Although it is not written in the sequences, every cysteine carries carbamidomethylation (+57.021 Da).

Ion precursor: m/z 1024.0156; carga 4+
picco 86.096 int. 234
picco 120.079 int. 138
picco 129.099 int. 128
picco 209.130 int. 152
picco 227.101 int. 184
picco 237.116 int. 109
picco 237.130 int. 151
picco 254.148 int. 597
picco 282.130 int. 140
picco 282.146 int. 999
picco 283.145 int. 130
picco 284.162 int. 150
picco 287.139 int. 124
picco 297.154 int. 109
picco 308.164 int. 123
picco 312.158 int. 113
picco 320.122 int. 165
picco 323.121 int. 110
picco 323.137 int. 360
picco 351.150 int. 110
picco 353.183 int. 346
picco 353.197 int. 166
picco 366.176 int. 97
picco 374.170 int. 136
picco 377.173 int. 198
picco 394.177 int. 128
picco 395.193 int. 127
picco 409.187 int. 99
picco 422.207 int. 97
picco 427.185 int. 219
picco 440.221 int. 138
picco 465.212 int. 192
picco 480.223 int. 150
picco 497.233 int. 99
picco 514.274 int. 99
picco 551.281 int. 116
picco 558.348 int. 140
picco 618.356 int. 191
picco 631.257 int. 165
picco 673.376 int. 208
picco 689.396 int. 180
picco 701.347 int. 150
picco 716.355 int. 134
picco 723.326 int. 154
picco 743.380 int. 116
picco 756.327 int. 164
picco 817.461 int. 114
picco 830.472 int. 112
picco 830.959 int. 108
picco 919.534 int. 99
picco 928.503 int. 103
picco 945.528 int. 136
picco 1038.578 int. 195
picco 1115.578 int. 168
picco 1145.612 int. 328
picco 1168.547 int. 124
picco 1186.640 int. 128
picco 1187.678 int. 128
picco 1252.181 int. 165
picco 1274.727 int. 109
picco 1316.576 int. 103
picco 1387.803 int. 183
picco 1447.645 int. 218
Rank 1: [-17.0265]-QPNAAQYFHQFMLQQQLSNAQLHSLAAVQQATIAASR, probability 90%
Modifications: cyclisation to pyroglutamate on the N-terminus
Chemical formula: C180H278N54O54S
Calculated monoisotopic mass: 4092.0388 Da
Matched intensity: 20%
Cleavages seen: 9 of 36
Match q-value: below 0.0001
From protein: Polyhomeotic-like protein 1 (PHC1, P78364)
Residues: 46-82
Peak annotations:
618.356,y6
689.396,y7
817.461,y8
945.528,y9
1186.640,y12
323.137,b3
394.177,b4
465.212,b5
756.327,b7
928.503,y9-NH3
514.274,y10-NH3++
86.096,imm. L/I
120.079,imm. F

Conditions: Sample species: Homo sapiens. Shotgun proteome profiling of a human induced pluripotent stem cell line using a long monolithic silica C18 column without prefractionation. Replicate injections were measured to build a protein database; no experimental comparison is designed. Sample conditions: material: induced pluripotent stem cells; strain: 32R1-P32. Digested with trypsin. The mass spectrometer was TripleTOF 5600.